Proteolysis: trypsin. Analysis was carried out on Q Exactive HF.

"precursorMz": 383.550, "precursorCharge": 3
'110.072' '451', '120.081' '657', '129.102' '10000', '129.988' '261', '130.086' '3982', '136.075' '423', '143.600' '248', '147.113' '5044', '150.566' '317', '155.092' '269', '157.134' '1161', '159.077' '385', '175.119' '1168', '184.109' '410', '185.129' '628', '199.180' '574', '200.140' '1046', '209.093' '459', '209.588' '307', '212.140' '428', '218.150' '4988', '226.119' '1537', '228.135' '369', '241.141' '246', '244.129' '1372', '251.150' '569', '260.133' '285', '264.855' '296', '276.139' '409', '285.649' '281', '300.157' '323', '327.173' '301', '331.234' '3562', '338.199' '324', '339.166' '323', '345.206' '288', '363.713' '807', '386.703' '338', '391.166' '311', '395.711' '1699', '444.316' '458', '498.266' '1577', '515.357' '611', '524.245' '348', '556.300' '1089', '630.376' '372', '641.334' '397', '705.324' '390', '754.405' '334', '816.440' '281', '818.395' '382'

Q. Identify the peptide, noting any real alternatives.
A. DKM[+15.9949]KDAIIAK (confidence 99%)

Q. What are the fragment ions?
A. 129.102 y1-H2O, 147.113 y1, 218.150 y2, 130.086 y1-NH3, 331.234 y3, 226.119 b2-H2O, 244.129 b2, 157.134 int AI-CO, 200.140 y2-H2O, 185.129 int AI, 515.357 y5, 444.316 y4, 276.139 int KM[+15.9949], 705.324 b6, 630.376 y6, 754.405 b7-CH4SO, 300.157 int DAI, 391.166 b3, 345.206 y9³⁺, 260.133 b4²⁺